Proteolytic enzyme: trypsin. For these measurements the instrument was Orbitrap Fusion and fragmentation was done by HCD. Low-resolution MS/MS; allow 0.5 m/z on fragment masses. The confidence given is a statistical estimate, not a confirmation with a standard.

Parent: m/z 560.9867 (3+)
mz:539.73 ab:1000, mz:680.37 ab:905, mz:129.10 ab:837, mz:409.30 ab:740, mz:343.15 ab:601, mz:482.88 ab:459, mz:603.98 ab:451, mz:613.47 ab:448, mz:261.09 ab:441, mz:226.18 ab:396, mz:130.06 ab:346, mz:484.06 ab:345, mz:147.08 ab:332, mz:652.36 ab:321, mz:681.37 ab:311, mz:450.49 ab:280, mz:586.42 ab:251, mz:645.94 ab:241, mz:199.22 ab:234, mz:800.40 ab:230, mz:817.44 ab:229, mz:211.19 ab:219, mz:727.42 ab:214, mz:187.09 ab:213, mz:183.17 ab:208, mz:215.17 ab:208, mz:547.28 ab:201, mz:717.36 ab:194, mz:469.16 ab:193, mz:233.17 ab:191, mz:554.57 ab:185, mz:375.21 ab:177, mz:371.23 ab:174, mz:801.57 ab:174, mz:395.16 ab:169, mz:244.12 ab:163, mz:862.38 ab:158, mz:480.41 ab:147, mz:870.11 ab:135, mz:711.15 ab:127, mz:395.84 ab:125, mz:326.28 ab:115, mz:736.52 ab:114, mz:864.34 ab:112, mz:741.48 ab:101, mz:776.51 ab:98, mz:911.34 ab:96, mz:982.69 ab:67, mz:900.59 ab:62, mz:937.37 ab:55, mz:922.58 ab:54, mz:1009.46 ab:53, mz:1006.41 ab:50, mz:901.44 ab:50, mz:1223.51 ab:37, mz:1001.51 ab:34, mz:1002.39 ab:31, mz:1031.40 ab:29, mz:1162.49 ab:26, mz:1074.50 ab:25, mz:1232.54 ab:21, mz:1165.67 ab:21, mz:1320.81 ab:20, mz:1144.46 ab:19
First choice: TIRIPVHM(+15.99)IETINK
Est. probability: 0.99
Other possibilities: n/a
Modifications: oxidation on M8
Theoretical neutral mass: 1679.9393 Da
Explained intensity: 57%
Bonds covered: 9 of 13
Measured neutral mass: 1679.938 Da
Annotated peaks:
mz:539.73 ab:1000 "b9^2", mz:680.37 ab:905 "b6", mz:129.10 ab:837 "y1-H2O", mz:409.30 ab:740 "b7^2", mz:343.15 ab:601 "a3", mz:482.88 ab:459 "b8^2", mz:603.98 ab:451 "b10^2", mz:613.47 ab:448 "unassigned", mz:261.09 ab:441 "y2", mz:226.18 ab:396 "unassigned", mz:130.06 ab:346 "unassigned", mz:484.06 ab:345 "unassigned", mz:147.08 ab:332 "y1", mz:652.36 ab:321 "a6", mz:681.37 ab:311 "b6 13C", mz:450.49 ab:280 "unassigned", mz:586.42 ab:251 "unassigned", mz:645.94 ab:241 "unassigned", mz:199.22 ab:234 "unassigned", mz:800.40 ab:230 "b7-NH3", mz:817.44 ab:229 "b7", mz:211.19 ab:219 "unassigned", mz:727.42 ab:214 "unassigned", mz:187.09 ab:213 "a2", mz:183.17 ab:208 "unassigned", mz:215.17 ab:208 "b2", mz:547.28 ab:201 "unassigned", mz:717.36 ab:194 "y6", mz:469.16 ab:193 "unassigned", mz:233.17 ab:191 "unassigned", mz:554.57 ab:185 "unassigned", mz:375.21 ab:177 "unassigned", mz:371.23 ab:174 "b3", mz:801.57 ab:174 "unassigned", mz:395.16 ab:169 "unassigned", mz:244.12 ab:163 "y2-NH3", mz:862.38 ab:158 "unassigned", mz:480.41 ab:147 "unassigned", mz:870.11 ab:135 "unassigned", mz:711.15 ab:127 "b12^2", mz:395.84 ab:125 "unassigned", mz:326.28 ab:115 "unassigned", mz:736.52 ab:114 "unassigned", mz:864.34 ab:112 "y7", mz:741.48 ab:101 "unassigned", mz:776.51 ab:98 "unassigned", mz:911.34 ab:96 "unassigned", mz:982.69 ab:67 "unassigned", mz:900.59 ab:62 "unassigned", mz:937.37 ab:55 "unassigned", mz:922.58 ab:54 "unassigned", mz:1009.46 ab:53 "unassigned", mz:1006.41 ab:50 "unassigned", mz:901.44 ab:50 "unassigned", mz:1223.51 ab:37 "unassigned", mz:1001.51 ab:34 "y8", mz:1002.39 ab:31 "unassigned", mz:1031.40 ab:29 "unassigned", mz:1162.49 ab:26 "unassigned", mz:1074.50 ab:25 "unassigned", mz:1232.54 ab:21 "unassigned", mz:1165.67 ab:21 "unassigned", mz:1320.81 ab:20 "unassigned", mz:1144.46 ab:19 "unassigned"